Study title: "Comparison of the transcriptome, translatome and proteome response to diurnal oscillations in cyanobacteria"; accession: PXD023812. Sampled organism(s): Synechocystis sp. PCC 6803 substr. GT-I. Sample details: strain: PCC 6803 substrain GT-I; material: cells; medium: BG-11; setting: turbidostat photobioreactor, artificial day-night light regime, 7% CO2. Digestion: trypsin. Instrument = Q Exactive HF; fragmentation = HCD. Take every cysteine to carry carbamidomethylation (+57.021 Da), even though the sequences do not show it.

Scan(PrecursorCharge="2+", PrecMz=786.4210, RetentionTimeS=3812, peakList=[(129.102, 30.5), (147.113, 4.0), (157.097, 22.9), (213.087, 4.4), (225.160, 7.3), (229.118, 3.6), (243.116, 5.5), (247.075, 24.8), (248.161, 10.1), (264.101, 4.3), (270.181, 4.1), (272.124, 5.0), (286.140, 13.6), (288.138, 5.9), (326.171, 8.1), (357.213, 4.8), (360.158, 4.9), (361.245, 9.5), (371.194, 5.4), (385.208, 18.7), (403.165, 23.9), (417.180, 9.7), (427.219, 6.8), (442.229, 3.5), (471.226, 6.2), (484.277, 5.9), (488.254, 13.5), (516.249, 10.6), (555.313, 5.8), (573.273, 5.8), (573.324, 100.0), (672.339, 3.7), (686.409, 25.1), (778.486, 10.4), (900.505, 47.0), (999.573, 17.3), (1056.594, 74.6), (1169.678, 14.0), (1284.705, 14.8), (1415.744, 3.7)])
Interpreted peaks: 129.102: a2, 147.113: y1, 157.097: b2, 213.087: internal PD, 229.118: internal DL, 247.075: internal MD, 248.161: y2, 270.181: internal LGV, 272.124: internal GVD, 286.140: internal DLG, 288.138: b3, 326.171: internal LPD, 360.158: internal MDL, 361.245: y3, 371.194: internal GVDV, 385.208: internal DLGV, 403.165: b4, 417.180: internal MDLG, 427.219: internal PDLT, 488.254: a5, 516.249: b5, 555.313: y5-H2O, 573.273: b6, 573.324: y5, 672.339: b7, 686.409: y6, 900.505: y8, 999.573: y9, 1056.594: y10, 1169.678: y11, 1284.705: y12, 1415.744: y13
Sequence: GVMDLGVDVLPDLTK, confident, 99%
PTMs: none | Molecular formula: C69H118N16O23S | Mass error: -0.1 ppm | Cleavages seen: 11 of 14 | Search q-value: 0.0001 | Taxon: Synechocystis sp. | Neutral mass: 1570.827 Da | Order not shown by the fragments: G1-V2, D8-V9, P11-D12